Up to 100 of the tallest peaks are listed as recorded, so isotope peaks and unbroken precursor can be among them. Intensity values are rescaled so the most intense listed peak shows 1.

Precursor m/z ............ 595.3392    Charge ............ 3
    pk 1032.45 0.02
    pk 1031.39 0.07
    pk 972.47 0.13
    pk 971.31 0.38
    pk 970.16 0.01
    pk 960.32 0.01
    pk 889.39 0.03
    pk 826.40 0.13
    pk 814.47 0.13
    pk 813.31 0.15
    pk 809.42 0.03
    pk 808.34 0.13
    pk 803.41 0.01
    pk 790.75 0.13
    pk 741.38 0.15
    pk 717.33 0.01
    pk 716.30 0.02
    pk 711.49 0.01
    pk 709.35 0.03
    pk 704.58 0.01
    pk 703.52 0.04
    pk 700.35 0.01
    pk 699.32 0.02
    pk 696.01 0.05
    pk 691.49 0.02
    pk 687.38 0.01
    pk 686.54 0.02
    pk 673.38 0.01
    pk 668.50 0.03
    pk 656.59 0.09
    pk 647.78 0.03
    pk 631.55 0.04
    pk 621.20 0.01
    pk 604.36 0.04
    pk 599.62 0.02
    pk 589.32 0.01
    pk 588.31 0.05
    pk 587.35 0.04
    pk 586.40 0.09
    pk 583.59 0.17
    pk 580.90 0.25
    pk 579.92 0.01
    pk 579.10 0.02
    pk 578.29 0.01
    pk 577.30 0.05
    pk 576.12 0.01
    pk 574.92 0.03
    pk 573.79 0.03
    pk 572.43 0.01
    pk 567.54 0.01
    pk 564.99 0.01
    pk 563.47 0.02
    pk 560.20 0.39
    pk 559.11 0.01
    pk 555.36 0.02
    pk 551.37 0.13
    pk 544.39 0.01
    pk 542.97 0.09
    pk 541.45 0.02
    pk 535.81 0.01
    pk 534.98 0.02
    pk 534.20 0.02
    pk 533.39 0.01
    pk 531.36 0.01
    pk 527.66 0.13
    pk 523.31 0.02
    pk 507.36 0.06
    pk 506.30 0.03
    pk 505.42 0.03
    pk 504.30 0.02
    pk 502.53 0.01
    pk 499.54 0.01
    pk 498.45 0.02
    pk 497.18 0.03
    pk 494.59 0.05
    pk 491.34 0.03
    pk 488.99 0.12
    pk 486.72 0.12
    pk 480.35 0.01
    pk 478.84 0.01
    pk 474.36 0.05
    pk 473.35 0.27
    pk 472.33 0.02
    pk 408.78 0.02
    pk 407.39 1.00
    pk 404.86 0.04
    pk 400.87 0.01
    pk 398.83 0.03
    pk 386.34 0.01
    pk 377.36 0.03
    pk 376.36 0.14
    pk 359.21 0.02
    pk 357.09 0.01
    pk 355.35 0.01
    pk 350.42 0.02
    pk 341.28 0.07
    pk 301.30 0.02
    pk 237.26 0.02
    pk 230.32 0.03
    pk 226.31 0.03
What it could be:
1. [TMT6plex]-LGPPDVYPQDPK[TMT6plex], probability 0.99
Elemental formula: C77[13C]8H132N16[15N]2O23; Monoisotopic mass: 1782.9922 Da; Precursor error: +2.0 ppm; Intensity explained: 45%; Bond coverage: 7 of 11; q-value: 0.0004
Assigned peaks:
376.36: y1 +K[TMT6plex]
473.35: y2 +P
588.31: y3 +D
813.31: y5 +PQ
407.39: y5²⁺
488.99: y6²⁺ +Y
497.18: b3 +[TMT6plex]-LGP
709.35: b5 +PD
808.34: b6 +V
404.86: b6²⁺
971.31: b7 +Y
486.72: b7²⁺
656.59: b10²⁺ +PQD
377.36: y1+i
474.36: y2+i
589.32: y3+i
809.42: b6+i
972.47: b7+i

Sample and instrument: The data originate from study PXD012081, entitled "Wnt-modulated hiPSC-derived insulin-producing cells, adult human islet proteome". Species of origin: Homo sapiens. Experimental condition: run type: fraction series; material: hiPSC-derived pancreatic endocrine cells and adult pancreatic islets (mixed in TMT pool); extract: basic pH reversed-phase peptide fraction. Digestion was done with trypsin. MS instrument: Orbitrap Fusion | fragmentation: CID. Fragment tolerance: 0.5 m/z.